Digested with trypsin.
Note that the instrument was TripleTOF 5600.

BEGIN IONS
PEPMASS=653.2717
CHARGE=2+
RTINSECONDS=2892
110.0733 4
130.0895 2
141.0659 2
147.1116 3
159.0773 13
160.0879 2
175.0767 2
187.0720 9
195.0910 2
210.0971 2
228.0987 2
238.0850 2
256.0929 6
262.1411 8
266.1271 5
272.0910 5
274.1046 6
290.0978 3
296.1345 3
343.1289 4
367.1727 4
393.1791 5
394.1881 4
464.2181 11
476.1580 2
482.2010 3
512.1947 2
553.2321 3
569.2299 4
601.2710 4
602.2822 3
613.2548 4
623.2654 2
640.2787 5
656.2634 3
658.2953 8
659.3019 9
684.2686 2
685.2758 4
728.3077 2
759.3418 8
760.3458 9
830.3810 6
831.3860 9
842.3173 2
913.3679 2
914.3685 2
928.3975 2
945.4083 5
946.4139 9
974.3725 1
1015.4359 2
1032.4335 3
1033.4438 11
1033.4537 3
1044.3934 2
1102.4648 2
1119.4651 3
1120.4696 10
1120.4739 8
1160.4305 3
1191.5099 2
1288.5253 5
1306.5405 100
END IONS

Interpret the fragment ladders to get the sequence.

From precursor m/z 653.2717 and charge 2+, the neutral mass comes to 1304.529 Da.

For the y series, read from the C-terminus and start from water plus a proton (19.018):
y1 147.1116: +128.0938 = K
y2 262.1411: +115.0295 = D
y3 393.1791: +131.0380 = M
y4 464.2181: +71.0390 = A
y5 601.2710: +137.0529 = H
y6 658.2953: +57.0243 = G
y7 759.3418: +101.0465 = T
y8 830.3810: +71.0392 = A
y9 945.4083: +115.0273 = D
y10 1032.4335: +87.0252 = S
y11 1119.4651: +87.0316 = S
Delta (MH+ - last y): 186.07 = a gap, perhaps W, or A + D, or E + G

b ions in order from the N-terminus, measured from a proton (1.007):
b? 187.0720: +186.0647 = a gap, perhaps W, or A + D, or E + G
b? 274.1046: +87.0326 = S
b? 476.1580: +202.0534 = a gap, perhaps D + S
b? 842.3173: +366.1593 = a gap, not read here
b? 913.3679: +71.0506 = A
b? 1044.3934: +131.0255 = M
Delta mass, final b ion to full peptide (MH+ minus water): 243.13 = a gap, perhaps D + K, or R + S

What the steps support is {186.0647}SSDATGHAMDK; they leave the rest open.

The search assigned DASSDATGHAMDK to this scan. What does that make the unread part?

186.0647 = DA (calculated 186.064)
Total: 1304.530 Da calculated, 1304.529 Da from the precursor.

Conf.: near certain
Assignments: y1 = 147.1116, y2 = 262.1411, y3 = 393.1791, y4 = 464.2181, y5 = 601.2710, y6 = 658.2953, y7 = 759.3418, y8 = 830.3810, y9 = 945.4083, y10 = 1032.4335, y11 = 1119.4651, b2 = 187.0720, b3 = 274.1046, b5 = 476.1580, b9 = 842.3173, b10 = 913.3679, b11 = 1044.3934, y6-H2O = 640.2787, y9-NH3 = 928.3975, y11-NH3 = 1102.4648, b3-H2O = 256.0929, b4-H2O = 343.1289, a2 = 159.0773, internal SSD = 290.0978, internal TGH = 296.1345, internal ATGH = 367.1727, immonium H = 110.0733